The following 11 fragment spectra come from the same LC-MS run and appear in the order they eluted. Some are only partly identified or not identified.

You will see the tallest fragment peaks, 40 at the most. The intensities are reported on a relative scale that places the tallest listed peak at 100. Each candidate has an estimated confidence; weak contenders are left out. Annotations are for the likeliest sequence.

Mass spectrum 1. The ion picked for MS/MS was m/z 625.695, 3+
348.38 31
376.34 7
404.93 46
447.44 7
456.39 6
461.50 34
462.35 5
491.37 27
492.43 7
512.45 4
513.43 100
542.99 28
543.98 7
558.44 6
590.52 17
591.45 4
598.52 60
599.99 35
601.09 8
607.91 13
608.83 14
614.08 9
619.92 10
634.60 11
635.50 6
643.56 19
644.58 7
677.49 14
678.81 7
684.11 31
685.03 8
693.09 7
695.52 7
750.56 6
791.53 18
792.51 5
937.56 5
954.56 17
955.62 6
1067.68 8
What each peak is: b5²⁺ (348.38); y1 (376.34); b6²⁺ (404.93); b7²⁺ (461.50); y2 (491.37); y2+i (492.43); b8²⁺ (542.99); b4 (558.44); y3 (590.52); y3+i (591.45); b9²⁺ (599.99); prec-H2O³⁺ (619.92); b10-H2O²⁺ (634.60); b10²⁺ (643.56); y4 (677.49); b11-H2O²⁺ (684.11); b11²⁺ (693.09); b5 (695.52); b12²⁺ (750.56); y5 (791.53); y5+i (792.51); y6-NH3 (937.56); y6 (954.56); y6+i (955.62); y7 (1067.68)
Likeliest peptide: (+229.16)-VGTAHIIYNSVDK(+229.16)
Posterior probability: 0.99
Explained intensity: 61%

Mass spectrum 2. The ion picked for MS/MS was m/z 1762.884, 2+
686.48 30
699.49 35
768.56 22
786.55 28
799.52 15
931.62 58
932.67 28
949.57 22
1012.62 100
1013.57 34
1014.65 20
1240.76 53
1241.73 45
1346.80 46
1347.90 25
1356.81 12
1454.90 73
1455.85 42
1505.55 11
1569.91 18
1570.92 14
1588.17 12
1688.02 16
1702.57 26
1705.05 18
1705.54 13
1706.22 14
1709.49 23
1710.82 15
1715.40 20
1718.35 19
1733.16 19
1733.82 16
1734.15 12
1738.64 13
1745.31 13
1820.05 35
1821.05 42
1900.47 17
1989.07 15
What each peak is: y5 (686.48); b5 (699.49); b6-H2O (768.56); b6 (786.55); y6 (799.52); b7-H2O (931.62); b7-H2O+i (932.67); b7 (949.57); y10 (1241.73); b11 (1346.80); b11+i (1347.90); y11 (1356.81); y12 (1455.85); b15-NH3 (1688.02); b15 (1705.05); y14 (1733.82)
Likeliest peptide: (+229.16)-LSAVVSYPNADSATVSYDVDLDN(+0.98)VLPEWVR
Posterior probability: 0.55
Alternatives: (+229.16)-LSAVVSYPNADSATVSYDVDLDNVLPEWVR with an M+1 precursor (prob. 0.20)

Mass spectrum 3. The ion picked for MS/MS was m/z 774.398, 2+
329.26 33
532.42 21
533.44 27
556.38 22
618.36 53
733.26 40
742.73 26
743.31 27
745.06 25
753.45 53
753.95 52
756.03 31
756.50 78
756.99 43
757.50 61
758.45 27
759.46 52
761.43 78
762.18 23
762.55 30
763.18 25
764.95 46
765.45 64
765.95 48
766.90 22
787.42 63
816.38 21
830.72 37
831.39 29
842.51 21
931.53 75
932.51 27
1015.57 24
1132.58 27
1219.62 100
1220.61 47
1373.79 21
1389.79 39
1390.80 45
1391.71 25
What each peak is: b1 (329.26); b6-H2O (743.31); b6 (761.43); prec-H2O²⁺ (765.45); y8 (787.42); y10 (931.53); y10+i (932.51); a9 (1015.57); y12 (1132.58); y13 (1219.62); y13+i (1220.61); b13 (1373.79)
Likeliest peptide: (+229.16)-VSSNGSPQGSSVGR
Posterior probability: 0.85
Explained intensity: 36%

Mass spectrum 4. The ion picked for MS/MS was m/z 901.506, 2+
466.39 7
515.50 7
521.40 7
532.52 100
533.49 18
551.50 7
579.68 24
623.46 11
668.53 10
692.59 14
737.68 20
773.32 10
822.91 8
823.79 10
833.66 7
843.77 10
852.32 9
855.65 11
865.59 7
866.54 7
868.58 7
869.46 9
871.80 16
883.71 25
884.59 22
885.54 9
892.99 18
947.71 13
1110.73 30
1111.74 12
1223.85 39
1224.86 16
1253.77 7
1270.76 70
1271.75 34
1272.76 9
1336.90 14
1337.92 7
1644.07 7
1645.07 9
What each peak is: b5 (466.39); y2-NH3 (515.50); y2 (532.52); y2+i (533.49); a6 (551.50); b7 (692.59); y10²⁺ (737.68); y11²⁺ (773.32); y12²⁺ (823.79); y5 (833.66); y13²⁺ (852.32); b8 (855.65); y6 (947.71); y7 (1110.73); y7+i (1111.74); y8 (1223.85); y8+i (1224.86); b12-NH3 (1253.77); b12 (1270.76); b12+i (1271.75); y9 (1336.90); y9+i (1337.92)
Likeliest peptide: VGTAHIIYNSVDK(+229.16)R
Posterior probability: 0.99
Explained intensity: 68%

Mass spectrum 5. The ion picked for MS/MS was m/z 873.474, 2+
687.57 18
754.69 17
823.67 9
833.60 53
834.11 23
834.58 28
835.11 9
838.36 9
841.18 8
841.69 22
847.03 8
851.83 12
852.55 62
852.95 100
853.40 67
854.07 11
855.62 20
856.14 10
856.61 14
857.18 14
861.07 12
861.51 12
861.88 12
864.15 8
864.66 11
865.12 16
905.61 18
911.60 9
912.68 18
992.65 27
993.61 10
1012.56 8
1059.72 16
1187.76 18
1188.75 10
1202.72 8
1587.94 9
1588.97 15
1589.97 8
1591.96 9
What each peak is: b5 (687.57); y6 (754.69); b6 (834.58); y7 (841.69); prec-H2O²⁺ (864.66); b7 (905.61); y8 (912.68); b8 (992.65); b8+i (993.61); y9 (1059.72); y11 (1187.76); y11+i (1188.75); b10 (1202.72)
Likeliest peptide: (+229.16)-SNQGAFASPIQLQR
Posterior probability: 0.90
Explained intensity: 29% | Termini: one end was not made by the enzyme

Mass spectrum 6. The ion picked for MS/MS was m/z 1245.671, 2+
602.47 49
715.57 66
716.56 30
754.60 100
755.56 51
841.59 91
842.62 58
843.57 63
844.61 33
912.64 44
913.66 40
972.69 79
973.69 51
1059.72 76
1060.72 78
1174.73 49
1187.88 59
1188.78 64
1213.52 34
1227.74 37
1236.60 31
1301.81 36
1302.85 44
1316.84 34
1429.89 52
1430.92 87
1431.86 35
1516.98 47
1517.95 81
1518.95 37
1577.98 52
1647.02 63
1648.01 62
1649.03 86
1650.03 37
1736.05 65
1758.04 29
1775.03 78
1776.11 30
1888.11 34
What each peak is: b4 (602.47); b5 (715.57); b5+i (716.56); y6 (754.60); y6+i (755.56); y7 (841.59); y7+i (842.62); b6 (843.57); b6+i (844.61); y8 (912.64); b7 (972.69); b7+i (973.69); y9 or b8 (1059.72); b9 (1174.73); y11 (1187.88); prec-H2O²⁺ (1236.60); b10 (1302.85); y13 (1430.92); y13+i (1431.86); y14 (1517.95); y14+i (1518.95); b13 (1577.98); y15 (1647.02); y15+i (1648.01); b14 (1649.03); b14+i (1650.03); b15 (1736.05); y16-NH3 (1758.04); y16 (1775.03); y16+i (1776.11); y17 (1888.11)
Likeliest peptide: (+229.16)-LSTAIQESN(+0.98)QGAFASPIQLQR with an M+1 precursor
Posterior probability: 0.25
Alternatives: (+229.16)-LSTAIQESNQ(+0.98)GAFASPIQLQR with an M+1 precursor (prob. 0.20); (+229.16)-LSTAIQ(+0.98)ESNQGAFASPIQLQR with an M+1 precursor (prob. 0.10); (+229.16)-LSTAIQESNEGAFASPIQLQR with an M+1 precursor (prob. 0.10)

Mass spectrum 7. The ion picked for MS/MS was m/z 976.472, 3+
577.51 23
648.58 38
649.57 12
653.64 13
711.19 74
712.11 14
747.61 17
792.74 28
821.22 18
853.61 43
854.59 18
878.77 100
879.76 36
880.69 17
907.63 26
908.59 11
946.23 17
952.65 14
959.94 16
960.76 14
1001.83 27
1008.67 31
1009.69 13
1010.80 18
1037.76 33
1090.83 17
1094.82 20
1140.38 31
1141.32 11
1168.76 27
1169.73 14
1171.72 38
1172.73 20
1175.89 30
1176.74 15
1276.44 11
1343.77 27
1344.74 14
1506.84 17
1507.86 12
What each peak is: y3 (577.51); y4 (648.58); y4+i (649.57); b9²⁺ (653.64); b10²⁺ (711.19); y5 (747.61); b11²⁺ (792.74); b12²⁺ (821.22); b5 (853.61); b5+i (854.59); y6 (907.63); y6+i (908.59); b6 (952.65); b14²⁺ (959.94); y7 (1008.67); y7+i (1009.69); y17²⁺ (1094.82); b8 (1168.76); b8+i (1169.73); y8 (1171.72); y8+i (1172.73)
Likeliest peptide: (+229.16)-LTFFN(+0.98)VSEHDYGNYTC(+57.02)VASNK(+229.16) with an M+2 precursor
Posterior probability: 0.75

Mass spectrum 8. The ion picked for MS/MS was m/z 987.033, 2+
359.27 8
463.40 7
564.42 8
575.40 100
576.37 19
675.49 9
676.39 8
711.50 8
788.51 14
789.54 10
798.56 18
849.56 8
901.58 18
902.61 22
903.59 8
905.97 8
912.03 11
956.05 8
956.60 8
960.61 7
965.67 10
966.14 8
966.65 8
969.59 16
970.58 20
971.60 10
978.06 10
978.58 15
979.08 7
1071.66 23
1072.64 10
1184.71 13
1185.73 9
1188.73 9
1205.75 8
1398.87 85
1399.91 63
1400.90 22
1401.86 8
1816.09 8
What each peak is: b1 (359.27); y2 (463.40); y3 (564.42); b3 (575.40); b3+i (576.37); b4 (676.39); y4 (711.50); b5 (789.54); y5 (798.56); b6 (902.61); b6+i (903.59); prec-H2O²⁺ (978.06); y7 (1071.66); y7+i (1072.64); y8 (1184.71); y8+i (1185.73); y10 (1398.87); y10+i (1399.91)
Likeliest peptide: (+229.16)-ETN(+0.98)TILSWSFTSK(+229.16)
Posterior probability: 0.90
Alternatives: (+229.16)-ETNTILSWSFTSK(+229.16) with an M+1 precursor (prob. 0.10)
Explained intensity: 64%

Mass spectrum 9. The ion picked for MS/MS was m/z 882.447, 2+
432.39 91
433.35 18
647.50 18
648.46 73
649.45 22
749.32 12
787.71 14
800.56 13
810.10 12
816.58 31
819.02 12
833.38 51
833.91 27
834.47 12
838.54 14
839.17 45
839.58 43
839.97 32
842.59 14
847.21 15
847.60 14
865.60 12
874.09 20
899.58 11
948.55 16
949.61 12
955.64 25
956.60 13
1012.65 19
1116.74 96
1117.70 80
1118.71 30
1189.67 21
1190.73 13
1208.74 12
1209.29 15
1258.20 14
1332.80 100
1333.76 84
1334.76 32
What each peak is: b2 (432.39); b2+i (433.35); b4 (648.46); b4+i (649.45); y6 (816.58); b5 (834.47); b6 (948.55); b6+i (949.61); y8 (1116.74); y8+i (1117.70); b8 (1189.67); b8+i (1190.73); y10 (1332.80); y10+i (1333.76)
Likeliest peptide: (+229.16)-SN(+0.98)TDWNQLWTLR
Posterior probability: 0.35

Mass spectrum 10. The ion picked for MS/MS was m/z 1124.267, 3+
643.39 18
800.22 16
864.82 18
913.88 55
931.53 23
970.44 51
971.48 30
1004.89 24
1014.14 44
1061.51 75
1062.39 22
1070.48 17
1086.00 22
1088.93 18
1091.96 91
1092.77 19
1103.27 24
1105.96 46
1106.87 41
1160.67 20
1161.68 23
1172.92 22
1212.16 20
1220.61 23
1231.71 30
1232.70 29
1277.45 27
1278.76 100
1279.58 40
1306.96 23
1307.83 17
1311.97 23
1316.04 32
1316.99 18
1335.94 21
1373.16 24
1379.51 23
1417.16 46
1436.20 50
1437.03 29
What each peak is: b11²⁺ (864.82); y8 (931.53); b13²⁺ (970.44); b14²⁺ (1014.14); b16²⁺ (1105.96); y10 (1160.67); b18²⁺ (1220.61); y11 (1231.71); y11+i (1232.70); b21²⁺ (1379.51); b22²⁺ (1436.20)
Likeliest peptide: (+229.16)-K(+229.16)PSETQ(+0.98)ELVQQVLSLATQDSDNPDLR
Posterior probability: 0.30
Alternatives: (+229.16)-K(+229.16)PSETQELVQ(+0.98)QVLSLATQDSDNPDLR (prob. 0.25); (+229.16)-K(+229.16)PSETQELVQQ(+0.98)VLSLATQDSDNPDLR (prob. 0.20)

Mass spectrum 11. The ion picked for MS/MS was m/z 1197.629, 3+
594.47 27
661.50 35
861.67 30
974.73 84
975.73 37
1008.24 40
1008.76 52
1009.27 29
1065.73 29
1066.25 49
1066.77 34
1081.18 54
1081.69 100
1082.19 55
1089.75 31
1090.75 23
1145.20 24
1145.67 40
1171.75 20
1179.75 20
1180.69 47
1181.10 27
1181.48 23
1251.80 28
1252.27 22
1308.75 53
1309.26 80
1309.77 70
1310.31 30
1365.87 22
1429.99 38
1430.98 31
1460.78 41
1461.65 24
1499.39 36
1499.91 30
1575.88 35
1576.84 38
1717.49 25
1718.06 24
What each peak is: b3 (594.47); y4 (661.50); y6 (861.67); y7 (974.73); y7+i (975.73); y14²⁺ (1008.24); y15²⁺ (1065.73); b14²⁺ (1081.69); y8 (1089.75); y8+i (1090.75); b15²⁺ (1145.67); y9-NH3 (1171.75); y17²⁺ (1179.75); b17²⁺ (1251.80); b18²⁺ (1309.26); b19²⁺ (1365.87); y11 (1429.99); y11+i (1430.98); y22²⁺ (1499.39); b11 (1576.84)
Likeliest peptide: (+229.16)-NYSPYYN(+0.98)TIDDLK(+229.16)DQIVDLTVGNNK(+229.16)
Posterior probability: 0.45
Alternatives: (+229.16)-NYSPYYNTIDDLK(+229.16)DQ(+0.98)IVDLTVGNNK(+229.16) (prob. 0.30)

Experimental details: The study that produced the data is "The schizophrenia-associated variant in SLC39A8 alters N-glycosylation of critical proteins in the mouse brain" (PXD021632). The study asks whether the schizophrenia-associated A391T variant of the manganese transporter SLC39A8 changes protein N-glycosylation in the brain, using homozygous knock-in mice compared with wild type. Cortex N-glycopeptides from several mice were enriched, TMT-labelled, pooled and fractionated by high-pH reversed phase. These runs are fractions of one multiplexed pool. Cortex lysed in SDS, S-trap tryptic digestion, N-glycopeptide enrichment by HILIC and multi-lectin (ConA, WGA, RCA120), PNGase F deglycosylation, TMT 10-plex labelling, high-pH fractionation into 15 fractions, Orbitrap Fusion Lumos LC-MS/MS. Sample conditions: organism: Mus musculus; material: cerebral cortex; time: adult; extract: N-glycopeptides (HILIC and multi-lectin enrichment, PNGase F deglycosylated); fraction: 12. The proteins had been digested by trypsin. Instrument: Orbitrap Fusion Lumos (fragmentation by CID). MS2 resolution: low (0.5 m/z tolerance).